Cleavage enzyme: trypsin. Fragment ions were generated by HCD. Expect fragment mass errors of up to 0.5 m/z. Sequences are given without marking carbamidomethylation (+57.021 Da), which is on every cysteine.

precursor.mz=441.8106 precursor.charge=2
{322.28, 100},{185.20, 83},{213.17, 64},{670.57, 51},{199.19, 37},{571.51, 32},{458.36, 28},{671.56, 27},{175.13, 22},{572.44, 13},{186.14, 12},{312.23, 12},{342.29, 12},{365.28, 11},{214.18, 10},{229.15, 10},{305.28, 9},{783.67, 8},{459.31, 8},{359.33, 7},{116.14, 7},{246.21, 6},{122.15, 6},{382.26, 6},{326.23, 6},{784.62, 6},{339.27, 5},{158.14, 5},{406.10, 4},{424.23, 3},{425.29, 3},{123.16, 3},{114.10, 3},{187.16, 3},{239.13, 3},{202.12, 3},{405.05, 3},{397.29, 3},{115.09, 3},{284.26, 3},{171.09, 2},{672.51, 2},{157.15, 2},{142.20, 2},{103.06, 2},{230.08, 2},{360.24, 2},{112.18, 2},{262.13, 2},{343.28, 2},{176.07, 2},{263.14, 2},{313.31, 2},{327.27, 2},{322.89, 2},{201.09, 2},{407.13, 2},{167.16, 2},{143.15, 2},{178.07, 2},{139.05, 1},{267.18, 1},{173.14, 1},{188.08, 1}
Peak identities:
* 175.13 = y1
* 246.21 = y2
* 359.33 = y3
* 458.36 = y4
* 571.51 = y5
* 670.57 = y6
* 783.67 = y7
* 213.17 = b2
* 312.23 = b3
* 157.15 = y1-18
* 158.14 = y1-17
* 229.15 = y2-17
* 342.29 = y3-17
* 185.20 = a2
* 284.26 = a3
* 360.24 = y3 13C
* 459.31 = y4 13C
* 572.44 = y5 13C
* 671.56 = y6 13C
Sequences that fit:
  VLVIVLAR (near certain)
PTMs: none
Matched intensity: 58%
Bond coverage: 7 of 7
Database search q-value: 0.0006
Residues whose order the peaks leave open: none